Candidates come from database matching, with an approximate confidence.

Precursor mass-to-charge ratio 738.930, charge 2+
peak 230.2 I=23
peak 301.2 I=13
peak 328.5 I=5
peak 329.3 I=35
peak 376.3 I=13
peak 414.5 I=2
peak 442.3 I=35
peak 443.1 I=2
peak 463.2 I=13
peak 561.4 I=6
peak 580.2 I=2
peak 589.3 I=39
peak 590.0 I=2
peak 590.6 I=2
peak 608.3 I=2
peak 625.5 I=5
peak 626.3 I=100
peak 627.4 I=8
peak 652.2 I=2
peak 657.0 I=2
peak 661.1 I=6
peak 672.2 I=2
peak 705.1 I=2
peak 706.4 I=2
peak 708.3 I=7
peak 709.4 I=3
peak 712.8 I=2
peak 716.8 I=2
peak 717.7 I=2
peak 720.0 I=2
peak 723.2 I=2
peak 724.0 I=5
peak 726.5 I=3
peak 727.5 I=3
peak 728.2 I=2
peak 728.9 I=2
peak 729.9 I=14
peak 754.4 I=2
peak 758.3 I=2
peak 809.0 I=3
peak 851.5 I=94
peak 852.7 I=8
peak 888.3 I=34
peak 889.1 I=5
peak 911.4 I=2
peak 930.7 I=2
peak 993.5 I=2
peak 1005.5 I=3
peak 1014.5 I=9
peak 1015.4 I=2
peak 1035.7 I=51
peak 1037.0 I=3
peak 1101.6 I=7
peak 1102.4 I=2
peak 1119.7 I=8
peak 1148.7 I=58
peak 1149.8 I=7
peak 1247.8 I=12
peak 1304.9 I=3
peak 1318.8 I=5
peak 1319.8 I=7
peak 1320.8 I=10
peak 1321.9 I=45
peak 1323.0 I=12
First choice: [TMT6plex]-VLFFDYSK[TMT6plex]
Chance of being right: 99%
PTMs: a TMT 6/10/11-plex tag on the N-terminus and a TMT 6/10/11-plex tag on K8; Elemental formula: C67[13C]8H111N11[15N]2O17; Theoretical neutral mass: 1475.8430 Da; Share of listed intensity explained: 71%; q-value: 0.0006; Protein match: Cleavage stimulation factor 50 kDa subunit (PAPYR_5772, A0ABQ8UK13); Position in protein: 202-209; Taxon: Paratrimastix pyriformis; Observed mass: 1475.845 Da; Order taken from the database: F4-D5
Explained peaks: 626.3 y3 | 851.5 b5 | 1148.7 y7 | 1035.7 y6 | 589.3 b3 | 329.3 b1 | 442.3 b2 | 888.3 y5 | 729.9 parent-H2O 2+ | 376.3 y1 | 463.2 y2 | 301.2 a1 | 1014.5 b6 | 852.7 b5 13C | 627.4 y3 13C | 1149.8 y7 13C | 1101.6 b7 | 561.4 a3 | 1015.4 b6 13C

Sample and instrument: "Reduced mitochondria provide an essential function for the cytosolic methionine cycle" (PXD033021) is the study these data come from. Source species: Paratrimastix pyriformis. Sample details: material: cells; tmt channels: differential centrifugation subcellular fractions (LOPIT). Digestion of the proteins employed trypsin. These are CID spectra acquired on Orbitrap Fusion. Fragment masses are of low resolution, good to about 0.5 m/z.